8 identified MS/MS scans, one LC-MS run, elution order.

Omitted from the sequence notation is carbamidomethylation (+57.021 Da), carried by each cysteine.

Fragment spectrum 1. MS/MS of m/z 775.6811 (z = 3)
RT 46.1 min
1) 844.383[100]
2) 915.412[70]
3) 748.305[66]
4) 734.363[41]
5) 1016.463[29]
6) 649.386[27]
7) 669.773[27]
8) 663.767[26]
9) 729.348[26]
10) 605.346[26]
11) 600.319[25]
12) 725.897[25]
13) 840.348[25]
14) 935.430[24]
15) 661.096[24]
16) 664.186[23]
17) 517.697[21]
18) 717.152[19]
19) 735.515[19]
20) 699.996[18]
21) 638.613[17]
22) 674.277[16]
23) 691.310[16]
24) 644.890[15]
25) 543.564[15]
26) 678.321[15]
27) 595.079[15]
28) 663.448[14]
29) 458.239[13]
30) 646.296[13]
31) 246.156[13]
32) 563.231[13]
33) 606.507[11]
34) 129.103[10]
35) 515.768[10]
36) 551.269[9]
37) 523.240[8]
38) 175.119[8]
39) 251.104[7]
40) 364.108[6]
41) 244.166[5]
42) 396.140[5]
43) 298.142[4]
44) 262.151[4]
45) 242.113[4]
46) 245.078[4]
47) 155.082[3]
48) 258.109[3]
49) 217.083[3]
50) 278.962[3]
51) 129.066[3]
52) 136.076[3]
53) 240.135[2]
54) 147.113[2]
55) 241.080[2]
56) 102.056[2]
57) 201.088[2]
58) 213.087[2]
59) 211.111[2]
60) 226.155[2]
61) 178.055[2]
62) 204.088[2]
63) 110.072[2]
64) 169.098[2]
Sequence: LSDPHQAGESEGTTADEAAPDAR
ID confidence: 0.90
Fragment assignments:
1) 844.383[100] "y8"
2) 915.412[70] "y9"
3) 748.305[66] "none"
4) 734.363[41] "none"
5) 1016.463[29] "y10"
6) 649.386[27] "none"
7) 669.773[27] "none"
8) 663.767[26] "none"
9) 729.348[26] "y7"
10) 605.346[26] "none"
11) 600.319[25] "y6"
12) 725.897[25] "none"
13) 840.348[25] "none"
14) 935.430[24] "b9"
15) 661.096[24] "none"
16) 664.186[23] "none"
17) 517.697[21] "none"
18) 717.152[19] "none"
19) 735.515[19] "none"
20) 699.996[18] "none"
21) 638.613[17] "none"
22) 674.277[16] "none"
23) 691.310[16] "none"
24) 644.890[15] "none"
25) 543.564[15] "none"
26) 678.321[15] "b6"
27) 595.079[15] "none"
28) 663.448[14] "none"
29) 458.239[13] "y4"
30) 646.296[13] "none"
31) 246.156[13] "y2"
32) 563.231[13] "none"
33) 606.507[11] "none"
34) 129.103[10] "none"
35) 515.768[10] "none"
36) 551.269[9] "none"
37) 523.240[8] "none"
38) 175.119[8] "y1"
39) 251.104[7] "none"
40) 364.108[6] "none"
41) 244.166[5] "none"
42) 396.140[5] "none"
43) 298.142[4] "b3-H2O"
44) 262.151[4] "none"
45) 242.113[4] "none"
46) 245.078[4] "none"
47) 155.082[3] "none"
48) 258.109[3] "internal AGE"
49) 217.083[3] "none"
50) 278.962[3] "none"
51) 129.066[3] "none"
52) 136.076[3] "none"
53) 240.135[2] "internal AAP"
54) 147.113[2] "none"
55) 241.080[2] "none"
56) 102.056[2] "E immonium"
57) 201.088[2] "none"
58) 213.087[2] "none"
59) 211.111[2] "none"
60) 226.155[2] "none"
61) 178.055[2] "none"
62) 204.088[2] "none"
63) 110.072[2] "H immonium"
64) 169.098[2] "none"

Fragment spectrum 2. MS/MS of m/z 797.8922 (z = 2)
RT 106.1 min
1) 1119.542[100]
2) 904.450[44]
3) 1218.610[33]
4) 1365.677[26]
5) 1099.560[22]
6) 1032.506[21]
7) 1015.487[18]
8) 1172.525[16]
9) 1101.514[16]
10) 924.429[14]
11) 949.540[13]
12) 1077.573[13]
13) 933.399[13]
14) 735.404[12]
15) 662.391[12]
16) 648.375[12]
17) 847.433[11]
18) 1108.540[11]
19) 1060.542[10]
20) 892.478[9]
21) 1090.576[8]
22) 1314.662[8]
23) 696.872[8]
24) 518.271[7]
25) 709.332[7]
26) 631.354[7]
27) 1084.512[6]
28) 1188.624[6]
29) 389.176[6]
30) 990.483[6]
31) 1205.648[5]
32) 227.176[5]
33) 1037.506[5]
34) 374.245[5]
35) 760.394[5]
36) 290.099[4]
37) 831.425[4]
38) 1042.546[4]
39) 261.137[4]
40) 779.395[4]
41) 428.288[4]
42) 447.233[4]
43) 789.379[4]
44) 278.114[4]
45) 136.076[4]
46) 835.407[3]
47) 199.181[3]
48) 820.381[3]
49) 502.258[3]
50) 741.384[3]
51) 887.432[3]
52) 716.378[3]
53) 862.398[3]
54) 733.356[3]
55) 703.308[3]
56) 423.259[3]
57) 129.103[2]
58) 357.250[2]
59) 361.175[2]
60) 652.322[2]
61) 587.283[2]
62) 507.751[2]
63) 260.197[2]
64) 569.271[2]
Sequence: KDDSAWTEPAAYLK
ID confidence: 0.90
Fragment assignments:
1) 1119.542[100] "none"
2) 904.450[44] "none"
3) 1218.610[33] "y11-H2O"
4) 1365.677[26] "none"
5) 1099.560[22] "none"
6) 1032.506[21] "none"
7) 1015.487[18] "none"
8) 1172.525[16] "b11"
9) 1101.514[16] "none"
10) 924.429[14] "none"
11) 949.540[13] "none"
12) 1077.573[13] "none"
13) 933.399[13] "b8"
14) 735.404[12] "none"
15) 662.391[12] "y6"
16) 648.375[12] "none"
17) 847.433[11] "none"
18) 1108.540[11] "none"
19) 1060.542[10] "y9-H2O"
20) 892.478[9] "y8"
21) 1090.576[8] "none"
22) 1314.662[8] "none"
23) 696.872[8] "none"
24) 518.271[7] "none"
25) 709.332[7] "none"
26) 631.354[7] "none"
27) 1084.512[6] "none"
28) 1188.624[6] "none"
29) 389.176[6] "none"
30) 990.483[6] "none"
31) 1205.648[5] "none"
32) 227.176[5] "none"
33) 1037.506[5] "none"
34) 374.245[5] "none"
35) 760.394[5] "none"
36) 290.099[4] "none"
37) 831.425[4] "none"
38) 1042.546[4] "none"
39) 261.137[4] "none"
40) 779.395[4] "none"
41) 428.288[4] "none"
42) 447.233[4] "none"
43) 789.379[4] "precursor-NH3++"
44) 278.114[4] "none"
45) 136.076[4] "Y immonium"
46) 835.407[3] "none"
47) 199.181[3] "none"
48) 820.381[3] "none"
49) 502.258[3] "none"
50) 741.384[3] "none"
51) 887.432[3] "none"
52) 716.378[3] "none"
53) 862.398[3] "none"
54) 733.356[3] "none"
55) 703.308[3] "b6"
56) 423.259[3] "y3"
57) 129.103[2] "y1-H2O"
58) 357.250[2] "none"
59) 361.175[2] "none"
60) 652.322[2] "none"
61) 587.283[2] "none"
62) 507.751[2] "none"
63) 260.197[2] "y2"
64) 569.271[2] "none"
Another precursor seems to contribute: ILFVSQGSEIASQGR, 2+, precursor 796.43. Ions: b2 227.18, b3 374.25, y4 447.23, y5 518.27, y6 631.35, y7 760.39, y8 847.43, y9 904.45, y10 1032.51, y11 1119.54, y13 1365.68

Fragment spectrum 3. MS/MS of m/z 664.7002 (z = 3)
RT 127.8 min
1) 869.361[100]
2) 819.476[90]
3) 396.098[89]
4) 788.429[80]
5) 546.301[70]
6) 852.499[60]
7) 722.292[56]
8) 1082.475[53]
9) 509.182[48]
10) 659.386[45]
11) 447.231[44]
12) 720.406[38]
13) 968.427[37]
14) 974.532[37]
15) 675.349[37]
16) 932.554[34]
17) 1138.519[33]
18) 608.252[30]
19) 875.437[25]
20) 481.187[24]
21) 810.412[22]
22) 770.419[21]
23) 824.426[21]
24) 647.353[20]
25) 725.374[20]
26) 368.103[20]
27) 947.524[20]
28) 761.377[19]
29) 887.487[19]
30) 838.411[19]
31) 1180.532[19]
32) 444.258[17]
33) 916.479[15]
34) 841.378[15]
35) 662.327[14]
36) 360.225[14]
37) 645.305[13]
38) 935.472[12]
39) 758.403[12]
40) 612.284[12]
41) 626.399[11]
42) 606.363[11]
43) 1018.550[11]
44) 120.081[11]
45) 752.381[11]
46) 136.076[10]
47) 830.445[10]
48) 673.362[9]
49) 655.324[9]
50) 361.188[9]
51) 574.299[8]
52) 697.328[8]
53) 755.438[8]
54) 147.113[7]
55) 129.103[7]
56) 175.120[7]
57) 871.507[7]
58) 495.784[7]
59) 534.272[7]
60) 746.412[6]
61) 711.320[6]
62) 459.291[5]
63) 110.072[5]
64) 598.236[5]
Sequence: SGLKKEDLFSVEIVGGGTR
ID confidence: 0.99
Fragment assignments:
1) 869.361[100] "none"
2) 819.476[90] "none"
3) 396.098[89] "none"
4) 788.429[80] "y8"
5) 546.301[70] "y6"
6) 852.499[60] "none"
7) 722.292[56] "none"
8) 1082.475[53] "none"
9) 509.182[48] "none"
10) 659.386[45] "y7"
11) 447.231[44] "y5"
12) 720.406[38] "none"
13) 968.427[37] "none"
14) 974.532[37] "y10"
15) 675.349[37] "y13++"
16) 932.554[34] "none"
17) 1138.519[33] "none"
18) 608.252[30] "none"
19) 875.437[25] "none"
20) 481.187[24] "none"
21) 810.412[22] "none"
22) 770.419[21] "y8-H2O"
23) 824.426[21] "none"
24) 647.353[20] "none"
25) 725.374[20] "none"
26) 368.103[20] "none"
27) 947.524[20] "none"
28) 761.377[19] "none"
29) 887.487[19] "y9"
30) 838.411[19] "none"
31) 1180.532[19] "none"
32) 444.258[17] "y9++"
33) 916.479[15] "none"
34) 841.378[15] "none"
35) 662.327[14] "none"
36) 360.225[14] "none"
37) 645.305[13] "none"
38) 935.472[12] "none"
39) 758.403[12] "b7"
40) 612.284[12] "none"
41) 626.399[11] "none"
42) 606.363[11] "none"
43) 1018.550[11] "b9"
44) 120.081[11] "F immonium"
45) 752.381[11] "none"
46) 136.076[10] "none"
47) 830.445[10] "b16++"
48) 673.362[9] "none"
49) 655.324[9] "none"
50) 361.188[9] "none"
51) 574.299[8] "none"
52) 697.328[8] "none"
53) 755.438[8] "none"
54) 147.113[7] "none"
55) 129.103[7] "none"
56) 175.120[7] "y1"
57) 871.507[7] "none"
58) 495.784[7] "none"
59) 534.272[7] "none"
60) 746.412[6] "none"
61) 711.320[6] "none"
62) 459.291[5] "none"
63) 110.072[5] "none"
64) 598.236[5] "none"

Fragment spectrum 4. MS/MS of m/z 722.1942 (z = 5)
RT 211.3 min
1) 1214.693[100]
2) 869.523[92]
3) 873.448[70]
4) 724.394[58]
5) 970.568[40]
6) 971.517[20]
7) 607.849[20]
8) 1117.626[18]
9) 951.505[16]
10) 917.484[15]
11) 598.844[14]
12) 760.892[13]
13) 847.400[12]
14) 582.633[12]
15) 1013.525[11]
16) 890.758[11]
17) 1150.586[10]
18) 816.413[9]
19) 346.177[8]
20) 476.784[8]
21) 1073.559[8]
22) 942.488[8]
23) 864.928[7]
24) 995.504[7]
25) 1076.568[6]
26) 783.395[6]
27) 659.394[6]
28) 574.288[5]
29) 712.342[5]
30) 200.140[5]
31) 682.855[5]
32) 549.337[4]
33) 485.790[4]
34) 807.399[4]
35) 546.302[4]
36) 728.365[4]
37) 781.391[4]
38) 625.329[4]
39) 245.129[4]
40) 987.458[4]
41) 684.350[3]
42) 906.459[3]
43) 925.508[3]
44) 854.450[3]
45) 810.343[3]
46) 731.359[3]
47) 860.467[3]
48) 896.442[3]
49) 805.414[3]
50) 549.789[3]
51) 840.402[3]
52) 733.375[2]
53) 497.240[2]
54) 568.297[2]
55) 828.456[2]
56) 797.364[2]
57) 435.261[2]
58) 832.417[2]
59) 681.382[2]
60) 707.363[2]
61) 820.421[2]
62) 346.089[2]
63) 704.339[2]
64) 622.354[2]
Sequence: LSHGTPPGLGLSPAVAPLPVPQGVDVHANFLHQQR
ID confidence: 0.90
Fragment assignments:
1) 1214.693[100] "none"
2) 869.523[92] "none"
3) 873.448[70] "y15++"
4) 724.394[58] "none"
5) 970.568[40] "none"
6) 971.517[20] "y17++"
7) 607.849[20] "none"
8) 1117.626[18] "none"
9) 951.505[16] "none"
10) 917.484[15] "b10"
11) 598.844[14] "none"
12) 760.892[13] "y13++"
13) 847.400[12] "none"
14) 582.633[12] "y15+++"
15) 1013.525[11] "y8"
16) 890.758[11] "none"
17) 1150.586[10] "y9"
18) 816.413[9] "y14-NH3++"
19) 346.177[8] "none"
20) 476.784[8] "none"
21) 1073.559[8] "none"
22) 942.488[8] "y7"
23) 864.928[7] "y15-NH3++"
24) 995.504[7] "none"
25) 1076.568[6] "y19++"
26) 783.395[6] "none"
27) 659.394[6] "none"
28) 574.288[5] "none"
29) 712.342[5] "none"
30) 200.140[5] "none"
31) 682.855[5] "y11++"
32) 549.337[4] "internal PAVAPL"
33) 485.790[4] "none"
34) 807.399[4] "none"
35) 546.302[4] "none"
36) 728.365[4] "none"
37) 781.391[4] "none"
38) 625.329[4] "y10++"
39) 245.129[4] "none"
40) 987.458[4] "none"
41) 684.350[3] "none"
42) 906.459[3] "none"
43) 925.508[3] "none"
44) 854.450[3] "none"
45) 810.343[3] "none"
46) 731.359[3] "none"
47) 860.467[3] "b9"
48) 896.442[3] "none"
49) 805.414[3] "none"
50) 549.789[3] "none"
51) 840.402[3] "none"
52) 733.375[2] "none"
53) 497.240[2] "internal PQGVD"
54) 568.297[2] "y4"
55) 828.456[2] "y6"
56) 797.364[2] "none"
57) 435.261[2] "none"
58) 832.417[2] "none"
59) 681.382[2] "y5"
60) 707.363[2] "none"
61) 820.421[2] "none"
62) 346.089[2] "none"
63) 704.339[2] "none"
64) 622.354[2] "none"
Another precursor seems to contribute: NLPFTPILASVNR, 2+, precursor 721.41. Ions: y5 546.30, y8 869.52, y9 970.57, y11 1214.69

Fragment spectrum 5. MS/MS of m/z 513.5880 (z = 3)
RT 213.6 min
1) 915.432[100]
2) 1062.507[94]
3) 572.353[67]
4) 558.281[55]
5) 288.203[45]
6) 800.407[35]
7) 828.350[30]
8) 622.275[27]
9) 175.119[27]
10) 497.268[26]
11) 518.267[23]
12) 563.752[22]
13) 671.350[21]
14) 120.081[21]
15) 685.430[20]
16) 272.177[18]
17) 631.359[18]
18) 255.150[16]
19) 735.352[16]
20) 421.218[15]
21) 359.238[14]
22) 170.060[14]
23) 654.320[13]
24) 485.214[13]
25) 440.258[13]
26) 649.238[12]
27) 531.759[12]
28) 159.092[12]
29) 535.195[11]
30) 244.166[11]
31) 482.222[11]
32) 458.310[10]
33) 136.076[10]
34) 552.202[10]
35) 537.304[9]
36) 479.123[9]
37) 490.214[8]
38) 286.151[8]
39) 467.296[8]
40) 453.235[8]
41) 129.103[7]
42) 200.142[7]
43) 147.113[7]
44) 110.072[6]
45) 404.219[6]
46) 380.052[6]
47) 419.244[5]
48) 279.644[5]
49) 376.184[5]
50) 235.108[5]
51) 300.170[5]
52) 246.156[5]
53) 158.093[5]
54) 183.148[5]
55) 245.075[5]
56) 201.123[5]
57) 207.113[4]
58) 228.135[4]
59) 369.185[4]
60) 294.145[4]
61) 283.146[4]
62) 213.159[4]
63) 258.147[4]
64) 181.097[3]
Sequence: WLIFDEIHYM(ox)R
ID confidence: 0.99
Fragment assignments:
1) 915.432[100] "y7-CH4SO"
2) 1062.507[94] "none"
3) 572.353[67] "none"
4) 558.281[55] "none"
5) 288.203[45] "none"
6) 800.407[35] "y6-CH4SO"
7) 828.350[30] "none"
8) 622.275[27] "y4"
9) 175.119[27] "y1"
10) 497.268[26] "none"
11) 518.267[23] "none"
12) 563.752[22] "y8++"
13) 671.350[21] "none"
14) 120.081[21] "F immonium"
15) 685.430[20] "none"
16) 272.177[18] "a2"
17) 631.359[18] "none"
18) 255.150[16] "none"
19) 735.352[16] "y5"
20) 421.218[15] "y3-CH4SO"
21) 359.238[14] "none"
22) 170.060[14] "none"
23) 654.320[13] "none"
24) 485.214[13] "y3"
25) 440.258[13] "none"
26) 649.238[12] "none"
27) 531.759[12] "none"
28) 159.092[12] "W immonium"
29) 535.195[11] "none"
30) 244.166[11] "none"
31) 482.222[11] "none"
32) 458.310[10] "none"
33) 136.076[10] "Y immonium"
34) 552.202[10] "none"
35) 537.304[9] "none"
36) 479.123[9] "none"
37) 490.214[8] "y7++"
38) 286.151[8] "none"
39) 467.296[8] "none"
40) 453.235[8] "none"
41) 129.103[7] "none"
42) 200.142[7] "none"
43) 147.113[7] "none"
44) 110.072[6] "H immonium"
45) 404.219[6] "none"
46) 380.052[6] "none"
47) 419.244[5] "none"
48) 279.644[5] "none"
49) 376.184[5] "none"
50) 235.108[5] "none"
51) 300.170[5] "b2"
52) 246.156[5] "none"
53) 158.093[5] "y1-NH3"
54) 183.148[5] "none"
55) 245.075[5] "none"
56) 201.123[5] "none"
57) 207.113[4] "none"
58) 228.135[4] "none"
59) 369.185[4] "none"
60) 294.145[4] "none"
61) 283.146[4] "none"
62) 213.159[4] "none"
63) 258.147[4] "none"
64) 181.097[3] "none"

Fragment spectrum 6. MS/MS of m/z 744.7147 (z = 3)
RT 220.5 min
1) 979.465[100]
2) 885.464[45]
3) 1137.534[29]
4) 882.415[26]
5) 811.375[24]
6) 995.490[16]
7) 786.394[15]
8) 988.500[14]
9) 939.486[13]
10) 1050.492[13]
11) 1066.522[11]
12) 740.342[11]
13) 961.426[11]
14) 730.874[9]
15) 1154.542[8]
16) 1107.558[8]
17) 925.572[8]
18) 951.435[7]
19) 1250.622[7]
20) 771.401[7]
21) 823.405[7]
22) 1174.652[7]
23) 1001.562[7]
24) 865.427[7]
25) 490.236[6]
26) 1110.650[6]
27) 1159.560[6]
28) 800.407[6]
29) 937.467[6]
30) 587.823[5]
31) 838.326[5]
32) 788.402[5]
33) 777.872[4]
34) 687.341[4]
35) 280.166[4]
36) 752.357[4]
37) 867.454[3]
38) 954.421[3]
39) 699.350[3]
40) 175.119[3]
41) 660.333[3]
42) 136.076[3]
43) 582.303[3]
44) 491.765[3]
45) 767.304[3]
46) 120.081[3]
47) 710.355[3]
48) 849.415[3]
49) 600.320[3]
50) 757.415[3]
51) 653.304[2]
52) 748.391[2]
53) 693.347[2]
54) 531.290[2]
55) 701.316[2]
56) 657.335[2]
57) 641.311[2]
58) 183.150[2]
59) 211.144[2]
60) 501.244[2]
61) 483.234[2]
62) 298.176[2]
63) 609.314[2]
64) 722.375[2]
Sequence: LYHSVWVPLSAPAASWYER
ID confidence: 0.99
Fragment assignments:
1) 979.465[100] "y8"
2) 885.464[45] "b7"
3) 1137.534[29] "y10"
4) 882.415[26] "y7"
5) 811.375[24] "y6"
6) 995.490[16] "none"
7) 786.394[15] "b6"
8) 988.500[14] "none"
9) 939.486[13] "none"
10) 1050.492[13] "y9"
11) 1066.522[11] "none"
12) 740.342[11] "y5"
13) 961.426[11] "none"
14) 730.874[9] "none"
15) 1154.542[8] "none"
16) 1107.558[8] "none"
17) 925.572[8] "none"
18) 951.435[7] "none"
19) 1250.622[7] "y11"
20) 771.401[7] "none"
21) 823.405[7] "none"
22) 1174.652[7] "none"
23) 1001.562[7] "none"
24) 865.427[7] "none"
25) 490.236[6] "y8++"
26) 1110.650[6] "none"
27) 1159.560[6] "none"
28) 800.407[6] "none"
29) 937.467[6] "none"
30) 587.823[5] "none"
31) 838.326[5] "none"
32) 788.402[5] "none"
33) 777.872[4] "none"
34) 687.341[4] "none"
35) 280.166[4] "internal PLS-H2O"
36) 752.357[4] "none"
37) 867.454[3] "b7-H2O"
38) 954.421[3] "none"
39) 699.350[3] "none"
40) 175.119[3] "y1"
41) 660.333[3] "none"
42) 136.076[3] "Y immonium"
43) 582.303[3] "b5-H2O"
44) 491.765[3] "b8++"
45) 767.304[3] "none"
46) 120.081[3] "none"
47) 710.355[3] "none"
48) 849.415[3] "none"
49) 600.320[3] "b5"
50) 757.415[3] "none"
51) 653.304[2] "y4"
52) 748.391[2] "none"
53) 693.347[2] "none"
54) 531.290[2] "none"
55) 701.316[2] "none"
56) 657.335[2] "none"
57) 641.311[2] "none"
58) 183.150[2] "internal PL-CO"
59) 211.144[2] "internal PL"
60) 501.244[2] "b4"
61) 483.234[2] "b4-H2O"
62) 298.176[2] "internal PLS"
63) 609.314[2] "none"
64) 722.375[2] "none"

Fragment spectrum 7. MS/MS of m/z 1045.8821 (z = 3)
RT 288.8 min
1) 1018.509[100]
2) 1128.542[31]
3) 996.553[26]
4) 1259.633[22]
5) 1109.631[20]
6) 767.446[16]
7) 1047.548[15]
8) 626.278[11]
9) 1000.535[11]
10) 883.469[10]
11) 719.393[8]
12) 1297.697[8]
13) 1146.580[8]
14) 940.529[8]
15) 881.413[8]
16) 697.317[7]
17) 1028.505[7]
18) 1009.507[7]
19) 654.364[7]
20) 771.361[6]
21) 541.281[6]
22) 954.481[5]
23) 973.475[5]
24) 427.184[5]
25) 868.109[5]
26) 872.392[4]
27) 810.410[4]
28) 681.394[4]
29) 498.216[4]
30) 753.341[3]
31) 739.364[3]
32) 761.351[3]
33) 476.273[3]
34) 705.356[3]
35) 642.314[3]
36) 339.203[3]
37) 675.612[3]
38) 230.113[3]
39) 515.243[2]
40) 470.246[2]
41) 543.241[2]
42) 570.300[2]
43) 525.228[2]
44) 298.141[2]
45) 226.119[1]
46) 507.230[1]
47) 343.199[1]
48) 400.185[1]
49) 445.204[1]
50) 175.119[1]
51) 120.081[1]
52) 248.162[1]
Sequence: TQIPQLMALIPAEEAQAALQPSDGSVVETK
ID confidence: 0.90
Fragment assignments:
1) 1018.509[100] "y10"
2) 1128.542[31] "y11-H2O"
3) 996.553[26] "b9"
4) 1259.633[22] "y12"
5) 1109.631[20] "b10"
6) 767.446[16] "none"
7) 1047.548[15] "none"
8) 626.278[11] "internal PAEEAQ"
9) 1000.535[11] "none"
10) 883.469[10] "b8"
11) 719.393[8] "y7"
12) 1297.697[8] "none"
13) 1146.580[8] "y11"
14) 940.529[8] "none"
15) 881.413[8] "none"
16) 697.317[7] "none"
17) 1028.505[7] "none"
18) 1009.507[7] "none"
19) 654.364[7] "internal PQLMAL"
20) 771.361[6] "none"
21) 541.281[6] "internal PQLMA"
22) 954.481[5] "none"
23) 973.475[5] "none"
24) 427.184[5] "internal PAEE"
25) 868.109[5] "none"
26) 872.392[4] "none"
27) 810.410[4] "none"
28) 681.394[4] "b6"
29) 498.216[4] "internal PAEEA"
30) 753.341[3] "none"
31) 739.364[3] "none"
32) 761.351[3] "none"
33) 476.273[3] "y4"
34) 705.356[3] "none"
35) 642.314[3] "none"
36) 339.203[3] "internal QIP"
37) 675.612[3] "none"
38) 230.113[3] "b2"
39) 515.243[2] "none"
40) 470.246[2] "internal PQLM"
41) 543.241[2] "internal PSDGSV"
42) 570.300[2] "none"
43) 525.228[2] "none"
44) 298.141[2] "internal PAE"
45) 226.119[1] "internal PQ"
46) 507.230[1] "none"
47) 343.199[1] "b3"
48) 400.185[1] "internal EAQA"
49) 445.204[1] "none"
50) 175.119[1] "none"
51) 120.081[1] "none"
52) 248.162[1] "y2"

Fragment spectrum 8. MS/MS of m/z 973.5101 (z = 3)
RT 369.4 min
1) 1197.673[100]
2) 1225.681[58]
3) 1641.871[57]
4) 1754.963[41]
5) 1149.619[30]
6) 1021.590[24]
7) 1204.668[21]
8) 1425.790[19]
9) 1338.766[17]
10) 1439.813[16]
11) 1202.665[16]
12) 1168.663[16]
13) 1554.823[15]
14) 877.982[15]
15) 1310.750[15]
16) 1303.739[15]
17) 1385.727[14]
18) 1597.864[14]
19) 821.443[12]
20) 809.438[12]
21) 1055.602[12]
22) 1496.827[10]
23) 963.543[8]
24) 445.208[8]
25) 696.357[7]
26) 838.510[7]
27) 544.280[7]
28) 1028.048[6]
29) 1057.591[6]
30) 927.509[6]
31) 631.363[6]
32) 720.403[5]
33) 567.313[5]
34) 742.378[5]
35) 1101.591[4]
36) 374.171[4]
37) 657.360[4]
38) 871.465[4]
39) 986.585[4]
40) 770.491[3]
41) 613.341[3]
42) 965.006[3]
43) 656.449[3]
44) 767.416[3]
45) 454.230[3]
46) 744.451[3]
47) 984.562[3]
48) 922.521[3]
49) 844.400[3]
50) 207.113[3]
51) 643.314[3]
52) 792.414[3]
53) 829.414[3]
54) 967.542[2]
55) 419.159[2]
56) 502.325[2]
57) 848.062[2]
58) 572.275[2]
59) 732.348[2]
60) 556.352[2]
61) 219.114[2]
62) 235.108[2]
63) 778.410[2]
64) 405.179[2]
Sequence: AYTSPTPFEAVLSDTLGFGGHNAALLLR
ID confidence: 0.90
Fragment assignments:
1) 1197.673[100] "none"
2) 1225.681[58] "y12"
3) 1641.871[57] "y16"
4) 1754.963[41] "y17"
5) 1149.619[30] "y22++"
6) 1021.590[24] "y10"
7) 1204.668[21] "none"
8) 1425.790[19] "none"
9) 1338.766[17] "y13"
10) 1439.813[16] "y14"
11) 1202.665[16] "none"
12) 1168.663[16] "y11"
13) 1554.823[15] "y15"
14) 877.982[15] "y17++"
15) 1310.750[15] "none"
16) 1303.739[15] "none"
17) 1385.727[14] "none"
18) 1597.864[14] "none"
19) 821.443[12] "y16++"
20) 809.438[12] "none"
21) 1055.602[12] "none"
22) 1496.827[10] "none"
23) 963.543[8] "none"
24) 445.208[8] "internal PFEA"
25) 696.357[7] "none"
26) 838.510[7] "none"
27) 544.280[7] "internal PFEAV"
28) 1028.048[6] "none"
29) 1057.591[6] "none"
30) 927.509[6] "y18++"
31) 631.363[6] "none"
32) 720.403[5] "y14++"
33) 567.313[5] "none"
34) 742.378[5] "none"
35) 1101.591[4] "none"
36) 374.171[4] "internal PFE"
37) 657.360[4] "internal PFEAVL"
38) 871.465[4] "none"
39) 986.585[4] "none"
40) 770.491[3] "y7"
41) 613.341[3] "y12++"
42) 965.006[3] "none"
43) 656.449[3] "y6"
44) 767.416[3] "none"
45) 454.230[3] "none"
46) 744.451[3] "none"
47) 984.562[3] "none"
48) 922.521[3] "none"
49) 844.400[3] "none"
50) 207.113[3] "a2"
51) 643.314[3] "internal PTPFEA"
52) 792.414[3] "none"
53) 829.414[3] "none"
54) 967.542[2] "none"
55) 419.159[2] "none"
56) 502.325[2] "none"
57) 848.062[2] "none"
58) 572.275[2] "internal PTPFE"
59) 732.348[2] "none"
60) 556.352[2] "none"
61) 219.114[2] "none"
62) 235.108[2] "b2"
63) 778.410[2] "none"
64) 405.179[2] "b4-H2O"
Another precursor seems to contribute: AFMTADLPNELIELLEK, 2+, precursor 974.01. Ions: b2 219.11, y4 502.33, y5 631.36, y6 744.45, y8 986.59, y10 1197.67, y11 1310.75, y12 1425.79, y13 1496.83, y14 1597.86

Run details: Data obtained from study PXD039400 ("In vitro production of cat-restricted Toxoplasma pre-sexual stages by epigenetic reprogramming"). The study's record names Homo sapiens and Toxoplasma gondii RH. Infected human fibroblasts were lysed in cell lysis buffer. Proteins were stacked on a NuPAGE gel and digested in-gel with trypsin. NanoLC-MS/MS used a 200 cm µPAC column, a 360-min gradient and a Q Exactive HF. Conditions of this sample: strain: RH AP2XII-1 mAID / AP2XI-2 mAID; material: infected human foreskin fibroblast cells; genotype: AP2XII-1 and AP2XI-2 conditional double knockdown (auxin-inducible degron); treatment: indole-3-acetic acid (AP2 depletion); time: 48 h; medium: DMEM with 10% fetal bovine serum. The protein sample was treated with trypsin for digestion. Instrument for these spectra: Q Exactive HF.